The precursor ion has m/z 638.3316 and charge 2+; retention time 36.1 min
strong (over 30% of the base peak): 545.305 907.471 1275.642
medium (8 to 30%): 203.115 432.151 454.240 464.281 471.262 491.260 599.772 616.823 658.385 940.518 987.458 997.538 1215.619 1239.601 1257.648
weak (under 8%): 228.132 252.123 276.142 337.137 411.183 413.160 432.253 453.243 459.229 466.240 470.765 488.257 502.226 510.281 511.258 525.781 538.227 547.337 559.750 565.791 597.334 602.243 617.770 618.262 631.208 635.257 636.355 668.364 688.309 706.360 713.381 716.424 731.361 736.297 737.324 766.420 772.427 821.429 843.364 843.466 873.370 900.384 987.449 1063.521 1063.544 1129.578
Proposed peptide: FMGPANLGVVN(deam)R (90%)
Intensity explained: 34%; Cleavages seen: 6 of 11; Organism: Caulobacter vibrioides; Measured neutral mass: 1274.649 Da; Residues whose order the peaks leave open: F1-M2, G8-R12
Ion assignments:
m/z 470.765: y9^2+
m/z 545.305: y5
m/z 618.262: b6
m/z 658.385: y6
m/z 731.361: b7
m/z 772.427: y7
m/z 843.466: y8
m/z 940.518: y9
m/z 997.538: y10
m/z 1275.642: parent

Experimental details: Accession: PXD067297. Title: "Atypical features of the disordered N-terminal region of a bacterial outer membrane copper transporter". Species: Caulobacter vibrioides NA1000. Sample details: strain: NA1000; medium: PYE. Protease used: trypsin. Instrument = timsTOF Pro.